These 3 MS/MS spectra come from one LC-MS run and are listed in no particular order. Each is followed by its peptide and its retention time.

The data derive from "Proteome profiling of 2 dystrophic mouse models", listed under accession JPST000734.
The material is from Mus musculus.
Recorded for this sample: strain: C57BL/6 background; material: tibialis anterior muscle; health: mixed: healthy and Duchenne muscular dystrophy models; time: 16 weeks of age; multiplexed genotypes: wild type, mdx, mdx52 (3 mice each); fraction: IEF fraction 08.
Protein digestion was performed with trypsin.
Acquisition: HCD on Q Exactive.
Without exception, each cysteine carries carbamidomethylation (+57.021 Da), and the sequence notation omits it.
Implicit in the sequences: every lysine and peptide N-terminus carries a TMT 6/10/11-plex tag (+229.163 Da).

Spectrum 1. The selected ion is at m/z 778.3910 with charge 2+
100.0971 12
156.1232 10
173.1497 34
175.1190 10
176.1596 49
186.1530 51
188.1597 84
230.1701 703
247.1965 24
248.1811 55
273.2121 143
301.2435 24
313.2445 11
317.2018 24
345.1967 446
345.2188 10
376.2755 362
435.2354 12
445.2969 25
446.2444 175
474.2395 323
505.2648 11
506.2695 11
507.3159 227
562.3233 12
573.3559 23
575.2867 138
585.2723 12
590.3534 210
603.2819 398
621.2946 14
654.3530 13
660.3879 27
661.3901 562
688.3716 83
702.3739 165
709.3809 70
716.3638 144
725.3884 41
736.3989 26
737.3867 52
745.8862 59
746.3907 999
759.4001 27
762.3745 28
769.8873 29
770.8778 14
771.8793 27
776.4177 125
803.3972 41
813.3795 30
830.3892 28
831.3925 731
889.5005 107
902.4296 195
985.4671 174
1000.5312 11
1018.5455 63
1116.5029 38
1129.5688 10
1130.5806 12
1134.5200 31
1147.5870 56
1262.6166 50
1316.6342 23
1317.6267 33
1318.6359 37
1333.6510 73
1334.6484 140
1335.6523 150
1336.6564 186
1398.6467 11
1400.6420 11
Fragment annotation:
y1 +K: 376.28
y2 +M: 507.32
y3 +M[Oxidation]: 654.35
y4 +A: 725.39
b1 +N[Deamidated]: 345.20
b2 +E: 474.24
b3 +E: 603.28
b4 +L: 716.36
b5 +D: 831.39
b6 +A: 902.43
y3-CH4SO: 590.35
y4-CH4SO: 661.39
y5-CH4SO: 776.42
y6-CH4SO: 889.50
y7-CH4SO: 1018.55
y8-CH4SO: 1147.59
b3-H2O: 585.27
b5-H2O: 813.38
b7-CH4SO: 985.47
b8-CH4SO: 1116.50
a1: 317.20
a2: 446.24
a3: 575.29
a4: 688.37
a5: 803.40
precursor-CH4SO^2+: 746.39
intact tag: 230.17
Interpretation: N[Deamidated]EELDAM[Oxidation]MK - near certain, 99%
Recorded at 37.6 min

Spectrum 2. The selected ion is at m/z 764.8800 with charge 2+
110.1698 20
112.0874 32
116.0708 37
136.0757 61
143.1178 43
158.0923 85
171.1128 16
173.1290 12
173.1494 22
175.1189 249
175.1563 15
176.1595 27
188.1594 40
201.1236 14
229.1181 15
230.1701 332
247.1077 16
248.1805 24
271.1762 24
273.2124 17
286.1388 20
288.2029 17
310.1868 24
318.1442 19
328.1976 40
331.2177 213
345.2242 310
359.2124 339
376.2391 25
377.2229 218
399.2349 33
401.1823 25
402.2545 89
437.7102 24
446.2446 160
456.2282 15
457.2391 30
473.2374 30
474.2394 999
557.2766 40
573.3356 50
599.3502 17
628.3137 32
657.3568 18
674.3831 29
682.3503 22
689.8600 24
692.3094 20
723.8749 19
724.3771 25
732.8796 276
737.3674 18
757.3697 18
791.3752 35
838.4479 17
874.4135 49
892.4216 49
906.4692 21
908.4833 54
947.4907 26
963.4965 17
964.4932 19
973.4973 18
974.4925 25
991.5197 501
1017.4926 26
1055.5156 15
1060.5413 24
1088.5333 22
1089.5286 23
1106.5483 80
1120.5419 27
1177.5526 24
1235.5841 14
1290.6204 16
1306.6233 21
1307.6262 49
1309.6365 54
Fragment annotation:
y1 +R: 175.12
y2 +I: 288.20
y3 +G: 345.22
y5 +VE: 573.34
y6 +T: 674.38
y8 +AY: 908.48
y9 +M[Oxidation]: 1055.52
b1 +E: 359.21
b2 +N[Deamidated]: 474.24
b4 +M[Oxidation]A: 692.31
y1-NH3: 158.09
y2-NH3: 271.18
y3-NH3: 328.20
y4-NH3: 457.24
y6-NH3: 657.36
y9-CH4SO: 991.52
y10-CH4SO: 1106.55
b2-H2O: 456.23
b3-CH4SO: 557.28
b4-CH4SO: 628.31
b5-CH4SO: 791.38
b6-CH4SO: 892.42
b8-CH4SO: 1120.54
b9-CH4SO: 1177.55
a1: 331.22
a2: 446.24
precursor-CH4SO^2+: 732.88
GI-CO internal: 143.12
GI internal: 171.11
TV-CO internal: 173.13
TV internal: 201.12
VE internal: 229.12
VEG internal: 286.14
Imm-R-NH3: 112.09
Imm-Y: 136.08
intact tag: 230.17
Interpretation: EN[Deamidated]M[Oxidation]AYTVEGIR - near certain, 99%
Recorded at 37.6 min

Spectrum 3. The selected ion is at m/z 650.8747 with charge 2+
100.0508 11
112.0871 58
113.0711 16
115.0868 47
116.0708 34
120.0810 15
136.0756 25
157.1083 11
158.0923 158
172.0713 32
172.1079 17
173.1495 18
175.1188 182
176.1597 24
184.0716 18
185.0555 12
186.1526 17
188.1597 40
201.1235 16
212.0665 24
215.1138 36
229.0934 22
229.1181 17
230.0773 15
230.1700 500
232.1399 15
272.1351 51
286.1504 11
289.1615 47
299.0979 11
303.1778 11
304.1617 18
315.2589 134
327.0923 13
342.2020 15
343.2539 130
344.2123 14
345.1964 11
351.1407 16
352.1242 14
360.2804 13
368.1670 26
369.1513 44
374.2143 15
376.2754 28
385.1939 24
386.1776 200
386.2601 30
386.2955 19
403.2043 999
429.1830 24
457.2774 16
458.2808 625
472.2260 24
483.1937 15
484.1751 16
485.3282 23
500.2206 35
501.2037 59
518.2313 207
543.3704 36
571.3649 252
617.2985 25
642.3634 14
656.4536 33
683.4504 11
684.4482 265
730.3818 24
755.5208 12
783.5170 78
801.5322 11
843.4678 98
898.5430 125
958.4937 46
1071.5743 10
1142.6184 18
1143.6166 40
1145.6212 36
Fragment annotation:
y1 +R: 175.12
y2 +G: 232.14
y3 +G: 289.16
y4 +N: 403.20
y5 +N[Deamidated]: 518.23
y6 +V: 617.30
y7 +L: 730.38
y8 +I: 843.47
y9 +D: 958.49
b1 +I: 343.25
b2 +D: 458.28
b3 +I: 571.36
b4 +L: 684.45
b5 +V: 783.52
b6 +N[Deamidated]: 898.54
y1-H2O: 157.11
y1-NH3: 158.09
y2-NH3: 215.11
y3-NH3: 272.14
y4-H2O: 385.19
y4-NH3: 386.18
y5-NH3: 501.20
a1: 315.26
a3: 543.37
a4: 656.45
a5: 755.52
precursor-NH3^2+: 642.36
NG internal: 172.07
DI-CO internal: 201.12
NGG internal: 229.09
DI internal: 229.12
N[Deamidated]N internal: 230.08
DIL internal: 342.20
Imm-R-NH3: 112.09
intact tag: 230.17
Interpretation: IDILVN[Deamidated]NGGR - near certain, 99%
Recorded at 50.6 min